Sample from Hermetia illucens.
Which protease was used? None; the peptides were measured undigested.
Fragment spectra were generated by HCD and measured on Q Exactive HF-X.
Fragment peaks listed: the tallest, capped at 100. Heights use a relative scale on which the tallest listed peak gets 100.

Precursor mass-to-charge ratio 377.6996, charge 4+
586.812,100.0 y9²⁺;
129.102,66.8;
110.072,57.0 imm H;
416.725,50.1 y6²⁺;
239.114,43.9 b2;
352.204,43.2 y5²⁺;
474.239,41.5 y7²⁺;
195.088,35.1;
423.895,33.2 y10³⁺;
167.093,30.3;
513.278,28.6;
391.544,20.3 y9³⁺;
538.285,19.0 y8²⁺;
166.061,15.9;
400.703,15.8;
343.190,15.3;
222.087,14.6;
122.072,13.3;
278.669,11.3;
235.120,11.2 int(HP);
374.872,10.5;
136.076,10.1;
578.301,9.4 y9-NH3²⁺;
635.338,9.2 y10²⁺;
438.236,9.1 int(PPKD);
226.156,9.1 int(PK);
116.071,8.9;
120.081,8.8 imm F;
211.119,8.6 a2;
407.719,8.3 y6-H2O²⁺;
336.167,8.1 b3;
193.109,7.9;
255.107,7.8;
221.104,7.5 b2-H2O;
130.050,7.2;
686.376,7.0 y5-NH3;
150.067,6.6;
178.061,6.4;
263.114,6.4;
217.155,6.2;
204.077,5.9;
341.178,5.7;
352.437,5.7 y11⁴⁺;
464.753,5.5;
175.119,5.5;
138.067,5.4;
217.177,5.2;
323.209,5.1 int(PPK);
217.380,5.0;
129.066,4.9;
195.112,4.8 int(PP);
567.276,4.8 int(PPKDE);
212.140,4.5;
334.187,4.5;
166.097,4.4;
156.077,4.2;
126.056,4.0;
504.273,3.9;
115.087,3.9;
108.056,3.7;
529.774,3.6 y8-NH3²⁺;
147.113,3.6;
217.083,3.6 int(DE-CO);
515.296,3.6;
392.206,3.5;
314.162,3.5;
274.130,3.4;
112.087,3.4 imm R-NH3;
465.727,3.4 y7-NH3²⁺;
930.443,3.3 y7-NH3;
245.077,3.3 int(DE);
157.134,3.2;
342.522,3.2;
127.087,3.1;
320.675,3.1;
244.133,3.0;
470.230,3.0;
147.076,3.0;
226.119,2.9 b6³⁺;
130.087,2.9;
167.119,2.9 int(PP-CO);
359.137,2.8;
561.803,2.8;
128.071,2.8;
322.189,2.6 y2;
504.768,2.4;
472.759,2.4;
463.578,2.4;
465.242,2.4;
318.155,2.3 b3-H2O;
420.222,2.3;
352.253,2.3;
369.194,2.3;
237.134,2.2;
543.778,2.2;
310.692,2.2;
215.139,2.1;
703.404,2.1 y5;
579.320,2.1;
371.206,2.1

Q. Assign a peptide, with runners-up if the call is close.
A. THPPKDEPQRRF
Certainty: 0.99